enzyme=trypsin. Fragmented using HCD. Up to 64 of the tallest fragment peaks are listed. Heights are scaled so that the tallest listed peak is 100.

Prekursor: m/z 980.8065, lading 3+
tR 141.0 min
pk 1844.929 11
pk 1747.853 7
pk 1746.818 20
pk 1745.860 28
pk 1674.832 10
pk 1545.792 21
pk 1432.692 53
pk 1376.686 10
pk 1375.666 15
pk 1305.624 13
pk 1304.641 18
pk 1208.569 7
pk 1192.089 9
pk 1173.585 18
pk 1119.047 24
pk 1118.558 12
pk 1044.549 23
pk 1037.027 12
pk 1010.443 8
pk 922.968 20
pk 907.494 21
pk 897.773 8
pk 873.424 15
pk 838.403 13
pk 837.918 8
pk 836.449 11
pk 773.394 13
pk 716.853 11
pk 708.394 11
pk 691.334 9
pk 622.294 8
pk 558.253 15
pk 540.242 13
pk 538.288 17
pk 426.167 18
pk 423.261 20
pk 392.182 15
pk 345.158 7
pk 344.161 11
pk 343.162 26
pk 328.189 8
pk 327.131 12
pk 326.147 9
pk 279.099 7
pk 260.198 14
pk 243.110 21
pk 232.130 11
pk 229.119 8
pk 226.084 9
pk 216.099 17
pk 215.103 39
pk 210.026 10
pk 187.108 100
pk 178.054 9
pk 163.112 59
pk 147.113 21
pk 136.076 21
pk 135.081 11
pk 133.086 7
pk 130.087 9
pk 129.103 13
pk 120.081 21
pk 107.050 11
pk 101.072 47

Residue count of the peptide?
Number of residues: 26.

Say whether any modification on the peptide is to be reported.
Negative.

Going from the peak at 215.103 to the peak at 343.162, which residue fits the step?
Gap: 128.059 | Match: glutamine (Q) | Residue mass: 128.059

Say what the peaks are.
m/z 147.113: y1 +K
m/z 260.198: y2 +I
m/z 423.261: y3 +Y
m/z 538.288: y4 +D
m/z 708.394: y6 +AV
m/z 836.449: y7 +Q
m/z 907.494: y8 +A
m/z 1044.549: y9 +H
m/z 1173.585: y10 +E
m/z 1304.641: y11 +M
m/z 1375.666: y12 +A
m/z 1432.692: y13 +G
m/z 716.853: y13^2
m/z 1545.792: y14 +L
m/z 773.394: y14^2
m/z 1674.832: y15 +E
m/z 837.918: y15^2
m/z 1745.860: y16 +A
m/z 873.424: y16^2
m/z 1844.929: y17 +V
m/z 922.968: y17^2
m/z 1037.027: y19^2 +DI
m/z 1118.558: y20^2 +Y
m/z 1192.089: y21^2 +F
m/z 215.103: b2 +DV
m/z 343.162: b3 +Q
m/z 558.253: b5 +NT
m/z 129.103: y1-18
m/z 130.087: y1-17
m/z 540.242: b5-18
m/z 187.108: a2
m/z 216.099: int. NT
m/z 229.119: int. DI
m/z 243.110: int. QN
m/z 279.099: int. YD
m/z 326.147: int. QNT-18
m/z 328.189: int. DIV
m/z 344.161: int. QNT
m/z 392.182: int. YDI
m/z 426.167: int. FYD
m/z 101.072: Imm-Q
m/z 120.081: Imm-F
m/z 136.076: Imm-Y

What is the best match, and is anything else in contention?
DVQNTFYDIVAELGAMEHAQAVDYIK
Match confidence: almost certain, 99%

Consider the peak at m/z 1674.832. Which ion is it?
The ion at m/z 1674.832 is y15, corresponding to the last 15 residues (ELGAMEHAQAVDYIK), charge 1+.

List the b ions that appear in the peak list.
b2, b3 and b5.